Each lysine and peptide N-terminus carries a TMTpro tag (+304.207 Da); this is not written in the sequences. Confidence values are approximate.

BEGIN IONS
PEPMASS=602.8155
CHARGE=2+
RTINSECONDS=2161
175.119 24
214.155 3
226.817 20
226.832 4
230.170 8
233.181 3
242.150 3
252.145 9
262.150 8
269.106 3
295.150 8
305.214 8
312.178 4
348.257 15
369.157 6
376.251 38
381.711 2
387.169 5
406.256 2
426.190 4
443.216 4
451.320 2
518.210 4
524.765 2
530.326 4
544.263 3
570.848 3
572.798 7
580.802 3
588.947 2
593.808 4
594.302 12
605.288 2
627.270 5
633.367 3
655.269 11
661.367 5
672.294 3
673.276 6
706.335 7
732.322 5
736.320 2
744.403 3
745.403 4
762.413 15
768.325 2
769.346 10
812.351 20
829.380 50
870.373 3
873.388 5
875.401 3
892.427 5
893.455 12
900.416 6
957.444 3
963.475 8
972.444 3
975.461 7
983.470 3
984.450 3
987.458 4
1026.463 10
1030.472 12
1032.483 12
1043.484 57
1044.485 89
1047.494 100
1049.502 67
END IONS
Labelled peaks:
| m/z | ion |
|---|---|
| 175.119 | y_1 +R |
| 312.178 | y_2 +H |
| 443.216 | y_3 +M |
| 544.263 | y_4 +T |
| 732.322 | y_6 +GM |
| 829.380 | y_7 +P |
| 376.251 | b_1 +A |
| 530.326 | b_3 +PG |
| 661.367 | b_4 +M |
| 762.413 | b_5 +T |
| 893.455 | b_6 +M |
| 295.150 | y_2-17 |
| 426.190 | y_3-17 |
| 812.351 | y_7-17 |
| 744.403 | b_5-18 |
| 348.257 | a_1 |
| 633.367 | a_4 |
| 593.808 | precursor-18(2+) |
| 594.302 | precursor-17(2+) |
| 387.169 | int(PGMT) |
| 518.210 | int(PGMTM) |
| 655.269 | int(PGMTMH) |
| 305.214 | tag ion |
Likeliest peptide: APGMTMHR
Confidence in the match: confident
Modifications: only the fixed ones | Precursor mass error: -1.1 ppm | Share of listed intensity explained: 33% | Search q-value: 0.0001 | Source protein: Cytochrome c oxidase subunit 1 (ctaD, Q6MR14) | Position in protein: 190-197 | Precursor neutral mass: 1203.616 Da

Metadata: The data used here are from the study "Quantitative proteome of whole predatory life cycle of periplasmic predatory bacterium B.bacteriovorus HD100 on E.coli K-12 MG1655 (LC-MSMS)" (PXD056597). The sample comes from Bdellovibrio bacteriovorus HD100. The sample: strain: HD100 and K-12 MG1655; material: cell pellet; genotype: wild type; medium: Ca/HEPES buffer. Cleaved with trypsin. MS used: Orbitrap Fusion Lumos.